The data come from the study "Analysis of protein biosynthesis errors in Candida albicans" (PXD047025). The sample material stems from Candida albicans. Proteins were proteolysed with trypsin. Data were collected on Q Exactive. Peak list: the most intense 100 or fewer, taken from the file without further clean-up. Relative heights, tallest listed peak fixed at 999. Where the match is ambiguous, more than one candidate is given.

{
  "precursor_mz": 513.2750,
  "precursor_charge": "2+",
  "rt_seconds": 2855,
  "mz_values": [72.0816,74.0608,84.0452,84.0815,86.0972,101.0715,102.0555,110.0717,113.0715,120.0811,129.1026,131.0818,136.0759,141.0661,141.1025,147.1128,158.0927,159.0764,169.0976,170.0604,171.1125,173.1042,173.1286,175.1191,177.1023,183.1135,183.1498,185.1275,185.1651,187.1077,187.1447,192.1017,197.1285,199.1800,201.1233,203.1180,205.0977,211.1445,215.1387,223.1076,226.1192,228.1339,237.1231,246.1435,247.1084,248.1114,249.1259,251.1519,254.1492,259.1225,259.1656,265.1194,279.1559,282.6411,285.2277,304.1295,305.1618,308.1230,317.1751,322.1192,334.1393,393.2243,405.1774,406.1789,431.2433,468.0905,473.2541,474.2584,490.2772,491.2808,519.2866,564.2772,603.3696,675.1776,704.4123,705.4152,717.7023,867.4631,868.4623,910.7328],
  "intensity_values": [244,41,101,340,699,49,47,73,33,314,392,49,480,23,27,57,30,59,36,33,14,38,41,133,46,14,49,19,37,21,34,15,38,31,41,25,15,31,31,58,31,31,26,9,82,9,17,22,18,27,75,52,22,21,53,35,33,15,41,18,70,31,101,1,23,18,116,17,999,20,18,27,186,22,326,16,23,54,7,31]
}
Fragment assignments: 74.0608 imm. T | 86.0972 imm. L/I | 120.0811 imm. F | 131.0818 a2 | 136.0759 imm. Y | 141.0661 b2-H2O | 141.1025 int. PA-CO | 158.0927 y1-NH3 | 159.0764 b2 | 169.0976 int. PA | 175.1191 y1 | 183.1498 int. LP-CO | 187.1447 int. TL-CO | 197.1285 int. TL-H2O | 211.1445 int. LP | 215.1387 int. TL | 237.1231 int. YT-CO | 247.1084 int. YT-H2O | 248.1114 int. YT-H2O 13C | 265.1194 int. YT | 304.1295 b3-H2O | 305.1618 y2-NH3 | 393.2243 y3 | 405.1774 b4-H2O | 406.1789 b4-H2O 13C | 473.2541 y4-NH3 | 474.2584 y4-NH3 13C | 490.2772 y4 | 491.2808 y4 13C | 704.4123 y6 | 705.4152 y6 13C
Suggested sequence: ASYTLPAFR
Est. probability: 99%
Elemental formula: C48H72N12O13
Monoisotopic mass: 1024.5342 Da
Mass error: +1.2 ppm
Matched intensity: 60%
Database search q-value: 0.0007
From protein: catechol O-methyltransferase (CAALFM_C704280CA, A0A1D8PRK7)
Protein's organism: Candida albicans
Observed mass: 1024.535 Da
Residues whose order the peaks leave open: A1-S2, T4-L5, A7-F8